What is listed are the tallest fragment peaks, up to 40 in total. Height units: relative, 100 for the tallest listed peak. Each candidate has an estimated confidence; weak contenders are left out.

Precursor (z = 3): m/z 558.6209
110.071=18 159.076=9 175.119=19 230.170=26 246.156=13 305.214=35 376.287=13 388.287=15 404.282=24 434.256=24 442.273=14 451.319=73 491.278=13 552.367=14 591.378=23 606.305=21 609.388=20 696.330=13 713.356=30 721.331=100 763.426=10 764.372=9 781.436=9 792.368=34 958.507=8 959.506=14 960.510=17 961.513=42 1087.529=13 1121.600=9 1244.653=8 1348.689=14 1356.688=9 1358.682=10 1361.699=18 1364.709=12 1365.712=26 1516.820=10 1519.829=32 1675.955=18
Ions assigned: 159.076 TG internal; 305.214 intact tag; 434.256 b(1); 451.319 y(1); 491.278 b(2); 552.367 y(2); 591.378 y(3)-H2O; 606.305 b(3); 609.388 y(3); 721.331 b(4); 763.426 y(5)-H2O; 764.372 a(5); 781.436 y(5); 792.368 b(5)
Ranked matches:
1. [TMTpro]-EGN[Deamidated]DATGDGTK[TMTpro] | 99%
Theoretical neutral mass: 1672.8401 Da
Error: +0.5 ppm
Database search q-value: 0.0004
Protein's organism: Mus musculus
Observed mass: 1672.841 Da

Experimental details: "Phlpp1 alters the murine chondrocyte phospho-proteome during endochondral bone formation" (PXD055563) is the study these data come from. This sample is of Mus musculus origin. Peptides were produced with trypsin as the protease. The mass spectrometer used for acquisition was Orbitrap Fusion Lumos.